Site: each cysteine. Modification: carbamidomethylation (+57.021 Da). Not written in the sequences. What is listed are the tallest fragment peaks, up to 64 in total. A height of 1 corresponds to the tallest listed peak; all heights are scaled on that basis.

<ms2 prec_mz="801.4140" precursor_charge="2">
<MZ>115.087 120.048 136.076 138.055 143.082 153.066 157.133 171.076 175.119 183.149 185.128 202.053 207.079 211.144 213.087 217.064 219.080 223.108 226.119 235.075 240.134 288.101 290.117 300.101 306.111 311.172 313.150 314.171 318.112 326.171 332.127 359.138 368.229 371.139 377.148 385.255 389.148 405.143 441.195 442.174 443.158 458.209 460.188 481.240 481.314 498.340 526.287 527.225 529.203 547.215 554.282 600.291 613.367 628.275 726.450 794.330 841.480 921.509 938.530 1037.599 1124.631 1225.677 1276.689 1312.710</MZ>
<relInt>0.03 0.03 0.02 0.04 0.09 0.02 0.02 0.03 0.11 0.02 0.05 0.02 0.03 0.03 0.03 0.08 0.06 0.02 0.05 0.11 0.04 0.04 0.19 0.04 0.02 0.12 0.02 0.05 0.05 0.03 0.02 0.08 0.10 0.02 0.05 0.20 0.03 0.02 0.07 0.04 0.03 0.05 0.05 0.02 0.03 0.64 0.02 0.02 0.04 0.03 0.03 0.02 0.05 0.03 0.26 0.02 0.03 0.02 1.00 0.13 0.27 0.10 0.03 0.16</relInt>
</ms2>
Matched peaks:
ion	m/z
a(2)	115.09
b(2)	143.08
y(1)	175.12
internal-LP-CO	183.15
internal-M[Oxidation]S-CO	207.08
internal-LP	211.14
internal-PD	213.09
internal-M[Oxidation]S-H2O	217.06
internal-AM[Oxidation]	219.08
b(3)-CH4SO	226.12
internal-M[Oxidation]S	235.08
internal-AM[Oxidation]S-H2O	288.10
b(3)	290.12
internal-AM[Oxidation]S	306.11
b(4)-CH4SO	313.15
internal-PDI	326.17
b(4)-H2O	359.14
y(3)-NH3	368.23
b(4)	377.15
y(3)	385.26
internal-PDID	441.20
b(5)-H2O	460.19
y(4)-NH3	481.31
y(4)	498.34
b(6)-H2O	547.22
internal-PDIDL	554.28
y(5)	613.37
y(6)	726.45
y(7)	841.48
y(8)-NH3	921.51
y(8)	938.53
y(9)	1037.60
y(10)	1124.63
y(11)	1225.68
y(12)	1312.71
Rank 1: AAM[Oxidation]STSVPDIDLPLR
Estimated probability: 0.99
Alternatives: none
Calculated mass: 1600.8131 Da | Intensity explained: 81% | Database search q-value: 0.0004 | Observed mass: 1600.813 Da | Stretches of unproven order: P13-L14

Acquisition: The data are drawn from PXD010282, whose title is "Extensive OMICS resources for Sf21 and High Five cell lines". Species in the dataset: Spodoptera frugiperda and Trichoplusia ni. The sample: strain: Sf21; material: cells; extract: tryptic peptides, high pH reversed-phase prefractionated; method: MaxQuant Andromeda peak list, HCD FTMS. Protein cleavage by trypsin. Charge deconvolution was applied to those fragments whose charge was readable.